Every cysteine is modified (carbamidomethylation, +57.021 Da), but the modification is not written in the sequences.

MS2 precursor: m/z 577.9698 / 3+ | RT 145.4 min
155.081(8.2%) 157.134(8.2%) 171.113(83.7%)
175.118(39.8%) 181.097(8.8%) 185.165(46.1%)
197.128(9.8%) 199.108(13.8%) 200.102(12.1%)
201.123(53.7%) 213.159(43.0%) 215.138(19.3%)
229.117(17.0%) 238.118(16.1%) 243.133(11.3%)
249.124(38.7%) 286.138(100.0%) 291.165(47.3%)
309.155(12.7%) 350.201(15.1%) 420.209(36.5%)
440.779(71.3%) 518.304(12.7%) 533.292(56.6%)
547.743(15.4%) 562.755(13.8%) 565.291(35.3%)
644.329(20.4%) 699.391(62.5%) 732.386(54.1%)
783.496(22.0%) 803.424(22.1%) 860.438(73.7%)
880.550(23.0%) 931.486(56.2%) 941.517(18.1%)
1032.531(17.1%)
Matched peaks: 286.138 -> b3; 171.113 -> b2; 860.438 -> y9; 533.292 -> y5; 931.486 -> y10; 732.386 -> y7; 201.123 -> int. LD-CO; 291.165 -> y3; 420.209 -> y4; 565.291 -> y12^2; 803.424 -> y8; 644.329 -> y6-NH3; 215.138 -> int. LE-CO; 1032.531 -> y11; 229.117 -> int. LD; 199.108 -> int. PT; 200.102 -> int. AQ; 243.133 -> int. LE; 181.097 -> int. PT-H2O; 155.081 -> int. GP
Rank 1: GLDIFGPTAGAAQLEGSK
Match confidence: 99%
PTMs: none
Chemical formula: C76H122N20O26
Theoretical neutral mass: 1730.8839 Da
Residues whose order the peaks leave open: G1-L2, I4-G6, A12-Q13, G16-K18

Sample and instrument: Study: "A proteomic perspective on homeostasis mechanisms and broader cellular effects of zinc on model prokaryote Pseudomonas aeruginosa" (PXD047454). Biological source: Pseudomonas aeruginosa PAO1. Proteins were digested with trypsin. The mass spectrometer used for acquisition was Q Exactive.